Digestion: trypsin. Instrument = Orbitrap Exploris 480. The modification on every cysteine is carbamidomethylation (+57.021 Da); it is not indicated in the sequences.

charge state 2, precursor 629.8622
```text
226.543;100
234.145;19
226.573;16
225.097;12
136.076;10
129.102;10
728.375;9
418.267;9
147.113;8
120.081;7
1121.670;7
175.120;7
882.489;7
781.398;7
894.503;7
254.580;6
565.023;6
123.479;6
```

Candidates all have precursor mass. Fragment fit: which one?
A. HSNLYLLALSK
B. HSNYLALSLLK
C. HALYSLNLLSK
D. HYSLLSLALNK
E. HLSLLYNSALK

A fits best.

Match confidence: secure, 99%
Peaks accounted for: y1-H2O 129.10; Imm-Y 136.08; y1 147.11; b2 225.10; y2 234.15; y4 418.27; b6 728.38; y10 1121.67